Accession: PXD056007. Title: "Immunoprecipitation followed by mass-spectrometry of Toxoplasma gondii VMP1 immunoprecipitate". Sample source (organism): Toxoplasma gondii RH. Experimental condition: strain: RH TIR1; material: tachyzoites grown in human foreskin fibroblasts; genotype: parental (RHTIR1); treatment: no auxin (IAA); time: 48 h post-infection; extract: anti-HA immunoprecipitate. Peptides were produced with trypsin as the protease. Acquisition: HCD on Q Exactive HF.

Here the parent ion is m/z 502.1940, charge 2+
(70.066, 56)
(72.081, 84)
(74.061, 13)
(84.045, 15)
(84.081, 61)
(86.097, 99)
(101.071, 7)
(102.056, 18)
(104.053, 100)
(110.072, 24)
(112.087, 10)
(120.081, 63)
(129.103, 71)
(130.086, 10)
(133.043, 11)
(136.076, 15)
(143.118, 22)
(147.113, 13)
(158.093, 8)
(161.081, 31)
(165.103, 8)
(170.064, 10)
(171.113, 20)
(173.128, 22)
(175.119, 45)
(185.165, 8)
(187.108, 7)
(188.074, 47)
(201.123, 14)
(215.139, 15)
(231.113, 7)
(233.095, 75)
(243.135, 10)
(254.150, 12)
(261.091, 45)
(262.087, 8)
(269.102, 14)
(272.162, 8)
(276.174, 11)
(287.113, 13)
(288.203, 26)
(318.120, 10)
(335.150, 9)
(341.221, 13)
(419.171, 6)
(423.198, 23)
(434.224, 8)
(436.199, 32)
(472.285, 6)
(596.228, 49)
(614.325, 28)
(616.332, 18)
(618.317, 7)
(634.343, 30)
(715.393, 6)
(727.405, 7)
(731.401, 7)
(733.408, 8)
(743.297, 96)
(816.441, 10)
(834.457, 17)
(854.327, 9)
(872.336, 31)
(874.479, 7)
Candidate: MEFC[+57.0215]TC[+57.0215]R (0.99)
Modifications: carbamidomethylation on C4 and carbamidomethylation on C6 | Theoretical neutral mass: 1002.3721 Da | Error: +1.3 ppm | Share of listed intensity explained: 40% | Bonds covered: 6 of 6 | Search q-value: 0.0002 | Protein: Uncharacterized protein (BN1205_033810, A0A125YIU6) | Location: 169-175 | Measured neutral mass: 1002.373 Da
Marked peaks: 74.061 (T immonium); 84.045 (E-H2O immonium); 102.056 (E immonium); 104.053 (M immonium); 112.087 (R-NH3 immonium); 120.081 (F immonium); 133.043 (C(cam) immonium); 158.093 (y1-NH3); 175.119 (y1); 233.095 (a2); 261.091 (b2); 318.120 (y2-NH3); 335.150 (y2); 419.171 (y3-NH3); 436.199 (y3); 596.228 (y4); 743.297 (y5); 854.327 (y6-H2O); 872.336 (y6)